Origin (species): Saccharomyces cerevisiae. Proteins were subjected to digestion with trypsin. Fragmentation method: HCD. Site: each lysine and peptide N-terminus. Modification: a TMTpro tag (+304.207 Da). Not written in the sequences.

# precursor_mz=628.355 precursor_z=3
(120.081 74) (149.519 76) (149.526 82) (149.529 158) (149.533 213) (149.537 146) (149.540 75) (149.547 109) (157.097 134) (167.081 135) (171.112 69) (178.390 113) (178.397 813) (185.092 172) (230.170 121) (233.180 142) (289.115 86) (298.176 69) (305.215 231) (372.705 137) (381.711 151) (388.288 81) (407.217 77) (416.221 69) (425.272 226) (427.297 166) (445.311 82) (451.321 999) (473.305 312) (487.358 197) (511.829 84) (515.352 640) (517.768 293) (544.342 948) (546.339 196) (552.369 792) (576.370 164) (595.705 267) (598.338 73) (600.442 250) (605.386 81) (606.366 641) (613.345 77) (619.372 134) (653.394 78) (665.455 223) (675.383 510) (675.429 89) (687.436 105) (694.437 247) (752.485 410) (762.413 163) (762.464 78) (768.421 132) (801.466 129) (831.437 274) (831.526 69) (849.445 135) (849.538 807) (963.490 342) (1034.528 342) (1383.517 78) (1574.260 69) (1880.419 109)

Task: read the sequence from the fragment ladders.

Precursor m/z = 628.355, charge = 3+, neutral mass = 1882.043 Da.

y ladder, read from the C-terminal end, beginning with water plus a proton (19.018):
y1 451.321: +432.303 = K(+304.21)
y2 552.369: +101.048 = T
y3 665.455: +113.086 = L/I
y4 752.485: +87.030 = S
y5 849.538: +97.053 = P
How far from the last y ion to MH+? 1033.51 = a gap that this step does not resolve

From the N-terminus, the b series, with one proton (1.007) as its origin:
b2 473.305: +472.298 = possibly A + P, after taking off the terminal +304.21 (order not shown)
b3 544.342: +71.037 = A
b4 675.383: +131.041 = M
b5 762.413: +87.030 = S
b6 849.445: +87.032 = S
b7 963.490: +114.045 = N
b8 1034.528: +71.038 = A

That gives <gap 472.298>AMSSNAPSLTK; these steps do not settle the rest. Leu and Ile weigh the same, so both are written L.

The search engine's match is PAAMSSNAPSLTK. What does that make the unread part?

472.298 Da is [TMTpro]-PA, whose residues add up to 472.297.
Calculated mass 1882.048 Da; observed 1882.043 Da.

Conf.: high
Peak assignments:
| m/z | ion |
|---|---|
| 451.321 | y(1) |
| 552.369 | y(2) |
| 665.455 | y(3) |
| 752.485 | y(4) |
| 849.538 | y(5) |
| 425.272 | y(5) 2+ |
| 473.305 | b(2) |
| 544.342 | b(3) |
| 675.383 | b(4) |
| 762.413 | b(5) |
| 849.445 | b(6) |
| 963.490 | b(7) |
| 1034.528 | b(8) |
| 831.526 | y(5)-H2O |
| 831.437 | b(6)-H2O |
| 445.311 | a(2) |
| 157.097 | int PS-CO |
| 167.081 | int PS-H2O |
| 185.092 | int PS |
| 289.115 | int SSN |
| 298.176 | int PSL |
| 305.215 | intact tag |